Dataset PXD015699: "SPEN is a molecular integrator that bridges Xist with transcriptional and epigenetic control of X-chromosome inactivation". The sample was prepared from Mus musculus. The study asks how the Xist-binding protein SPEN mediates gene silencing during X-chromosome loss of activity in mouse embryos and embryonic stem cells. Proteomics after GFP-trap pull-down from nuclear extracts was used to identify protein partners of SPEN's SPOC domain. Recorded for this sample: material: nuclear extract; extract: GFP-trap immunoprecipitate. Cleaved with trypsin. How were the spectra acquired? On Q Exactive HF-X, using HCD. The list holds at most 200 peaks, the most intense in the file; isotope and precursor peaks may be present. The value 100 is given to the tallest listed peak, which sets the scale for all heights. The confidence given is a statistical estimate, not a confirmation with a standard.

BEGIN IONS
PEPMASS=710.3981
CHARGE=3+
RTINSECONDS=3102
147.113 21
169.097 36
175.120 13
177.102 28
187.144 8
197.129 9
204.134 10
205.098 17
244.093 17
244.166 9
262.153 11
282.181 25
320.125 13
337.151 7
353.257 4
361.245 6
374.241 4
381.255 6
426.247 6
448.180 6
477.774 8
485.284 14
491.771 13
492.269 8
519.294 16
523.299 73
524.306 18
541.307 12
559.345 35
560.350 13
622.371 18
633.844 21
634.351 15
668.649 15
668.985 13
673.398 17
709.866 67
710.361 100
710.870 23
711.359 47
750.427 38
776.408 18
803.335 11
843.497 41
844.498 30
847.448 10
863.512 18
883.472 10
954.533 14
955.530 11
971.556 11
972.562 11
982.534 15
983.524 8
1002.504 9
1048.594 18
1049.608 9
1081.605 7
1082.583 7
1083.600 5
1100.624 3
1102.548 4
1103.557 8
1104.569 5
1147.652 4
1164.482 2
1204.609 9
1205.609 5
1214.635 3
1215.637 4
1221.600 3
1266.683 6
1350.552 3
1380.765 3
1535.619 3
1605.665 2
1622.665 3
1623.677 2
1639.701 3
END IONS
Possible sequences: {"KLRPDGSEVVNAIQVPGPPR": 0.90}
Mods: none
Chemical formula: C93H157N29O28
Theoretical neutral mass: 2128.1753 Da
Explained intensity: 29%
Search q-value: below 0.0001
Source protein: E3 ubiquitin-protein ligase MIB2 (Mib2, Q8R516)
Taxon: Mus musculus
Annotated peaks:
* 175.120 = y1
* 262.153 = y5²⁺
* 426.247 = y4
* 491.771 = b9²⁺
* 492.269 = b9²⁺ 13C
* 523.299 = y5
* 524.306 = y5 13C
* 541.307 = b10²⁺
* 622.371 = y6
* 633.844 = b12²⁺
* 634.351 = b12²⁺ 13C
* 750.427 = y7
* 863.512 = y8
* 883.472 = b8
* 954.533 = a9
* 955.530 = a9 13C
* 982.534 = b9
* 1048.594 = y10
* 1081.605 = b10
* 1147.652 = y11
* 1266.683 = b12